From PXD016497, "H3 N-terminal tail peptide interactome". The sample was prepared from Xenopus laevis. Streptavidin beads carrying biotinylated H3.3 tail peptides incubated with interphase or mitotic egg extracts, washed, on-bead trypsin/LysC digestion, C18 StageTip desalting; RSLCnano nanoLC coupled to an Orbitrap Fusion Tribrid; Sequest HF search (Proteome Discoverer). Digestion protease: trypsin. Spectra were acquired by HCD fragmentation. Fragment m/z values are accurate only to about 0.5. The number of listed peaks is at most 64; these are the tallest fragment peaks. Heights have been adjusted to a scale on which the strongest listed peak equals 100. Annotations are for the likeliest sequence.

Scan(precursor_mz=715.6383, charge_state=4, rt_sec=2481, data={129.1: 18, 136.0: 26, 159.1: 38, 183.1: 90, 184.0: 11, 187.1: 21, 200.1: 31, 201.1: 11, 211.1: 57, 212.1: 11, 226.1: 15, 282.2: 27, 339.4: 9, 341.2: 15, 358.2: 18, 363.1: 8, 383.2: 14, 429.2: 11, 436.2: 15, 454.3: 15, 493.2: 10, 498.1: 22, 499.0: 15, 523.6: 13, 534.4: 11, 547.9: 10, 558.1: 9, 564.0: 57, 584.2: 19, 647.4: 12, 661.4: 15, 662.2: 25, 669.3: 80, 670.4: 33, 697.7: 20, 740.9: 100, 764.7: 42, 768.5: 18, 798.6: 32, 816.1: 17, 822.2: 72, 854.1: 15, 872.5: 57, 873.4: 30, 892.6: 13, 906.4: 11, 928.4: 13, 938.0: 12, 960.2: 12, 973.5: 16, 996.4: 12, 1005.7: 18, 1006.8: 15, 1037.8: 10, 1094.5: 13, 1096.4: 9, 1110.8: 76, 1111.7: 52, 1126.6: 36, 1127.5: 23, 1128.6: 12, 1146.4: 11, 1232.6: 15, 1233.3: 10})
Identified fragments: 928.4 y_8 | 1126.6 y_10 | 564.0 y_10²⁺ | 1005.7 y_18²⁺ | 1110.8 y_20²⁺ | 740.9 y_20³⁺ | 1146.4 y_21²⁺ | 764.7 y_21³⁺ | 798.6 y_22³⁺ | 1232.6 y_23²⁺ | 822.2 y_23³⁺ | 187.1 b_2 | 129.1 y_1-H2O | 159.1 a_2 | 1127.5 y_10 isotope
Candidate: SVPLATAPIAEQRADNVPTATVRQPEK (0.90)
Modifications: none | Chemical formula: C123H207N37O41 | Precursor error: -0.3 ppm | Intensity explained: 36% | Observed mass: 2858.524 Da